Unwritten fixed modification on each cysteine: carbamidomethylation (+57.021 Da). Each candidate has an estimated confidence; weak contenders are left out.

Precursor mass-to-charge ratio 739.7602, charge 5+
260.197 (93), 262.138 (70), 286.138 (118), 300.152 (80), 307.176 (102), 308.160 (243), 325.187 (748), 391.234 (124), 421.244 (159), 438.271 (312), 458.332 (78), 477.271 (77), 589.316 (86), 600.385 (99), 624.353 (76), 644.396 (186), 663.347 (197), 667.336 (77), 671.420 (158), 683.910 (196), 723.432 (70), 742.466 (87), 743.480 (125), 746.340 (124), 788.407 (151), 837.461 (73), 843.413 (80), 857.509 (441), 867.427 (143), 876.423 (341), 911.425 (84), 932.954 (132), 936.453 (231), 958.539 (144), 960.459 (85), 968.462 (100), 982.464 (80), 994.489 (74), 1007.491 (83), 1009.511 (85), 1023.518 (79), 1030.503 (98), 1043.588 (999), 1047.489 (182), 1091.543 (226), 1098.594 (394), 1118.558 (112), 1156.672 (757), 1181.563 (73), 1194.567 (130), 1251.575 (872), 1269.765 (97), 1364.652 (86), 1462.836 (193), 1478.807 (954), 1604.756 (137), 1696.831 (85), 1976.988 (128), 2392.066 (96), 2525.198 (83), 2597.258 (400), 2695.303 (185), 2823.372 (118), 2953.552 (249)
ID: LADDVDLEQVANETHGHVGADLAALCSEAALQAIR + a sodium ion in place of a proton (+21.982 Da) (site open)
ID confidence: weak, 40%
Next best: other (weak, 60%)
Precursor neutral mass: 3693.765 Da
What each peak is: y5 600.385, y6 671.420, y7 742.466, y9 958.539, y10 1118.558, y17^2 876.423, y19^2 994.489, y19^3 663.347, y21^2 1091.543, y25 2597.258, y34^3 1194.567, b3 300.152, b31^2 1604.756, y17-H2O^2 867.427

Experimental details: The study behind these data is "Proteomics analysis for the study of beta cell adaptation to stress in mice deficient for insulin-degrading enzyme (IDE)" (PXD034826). Source organism: Mus musculus. Experimental condition: strain: NOD; material: pancreatic islets. Digested with trypsin. Measurements were performed with timsTOF as the instrument. Where isotope peaks gave a fragment's charge, it was converted to its singly charged m/z.